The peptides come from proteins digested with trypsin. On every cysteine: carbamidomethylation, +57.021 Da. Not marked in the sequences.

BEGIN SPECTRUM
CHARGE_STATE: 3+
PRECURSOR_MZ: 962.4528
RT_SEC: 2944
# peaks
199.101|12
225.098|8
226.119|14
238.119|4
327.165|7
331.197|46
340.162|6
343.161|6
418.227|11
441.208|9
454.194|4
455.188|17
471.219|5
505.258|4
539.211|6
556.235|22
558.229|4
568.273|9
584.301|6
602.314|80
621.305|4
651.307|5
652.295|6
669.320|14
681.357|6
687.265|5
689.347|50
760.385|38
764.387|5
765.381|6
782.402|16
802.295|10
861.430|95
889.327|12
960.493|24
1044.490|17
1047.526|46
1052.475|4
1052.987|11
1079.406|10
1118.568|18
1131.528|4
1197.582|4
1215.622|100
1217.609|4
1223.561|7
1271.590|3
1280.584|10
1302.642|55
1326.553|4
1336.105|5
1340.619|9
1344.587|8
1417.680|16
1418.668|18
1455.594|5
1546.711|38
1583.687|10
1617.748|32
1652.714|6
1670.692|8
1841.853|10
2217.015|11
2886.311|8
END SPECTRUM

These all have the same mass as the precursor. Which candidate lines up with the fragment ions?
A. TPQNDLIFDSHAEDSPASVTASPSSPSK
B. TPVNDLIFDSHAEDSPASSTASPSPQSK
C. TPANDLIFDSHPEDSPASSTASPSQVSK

Option: A; peptide: TPQNDLIFDSHAEDSPASVTASPSSPSK. For the b and y ions, the match counts are 26 for A, 0 for B and 0 for C.

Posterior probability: 0.99
Peak assignments: 225.10 internal SH, 226.12 internal PQ, 327.17 b3, 331.20 y3, 340.16 internal PQN, 343.16 internal NDL, 418.23 y4, 441.21 b4, 455.19 internal PQND, 471.22 internal QNDL, 505.26 y5, 539.21 b5-NH3, 556.24 b5, 568.27 internal PQNDL, 584.30 y6-H2O, 602.31 y6, 651.31 b6-H2O, 652.30 b6-NH3, 669.32 b6, 681.36 internal PQNDLI, 689.35 y7, 760.39 y8, 764.39 b7-H2O, 765.38 b7-NH3, 782.40 b7, 861.43 y9, 960.49 y10, 1044.49 b9, 1047.53 y11, 1052.48 y21++, 1118.57 y12, 1131.53 b10, 1215.62 y13, 1271.59 y25-NH3++, 1302.64 y14, 1417.68 y15, 1546.71 y16, 1583.69 b14, 1617.75 y17, 1652.71 b15-H2O, 1841.85 y19, 2217.02 y22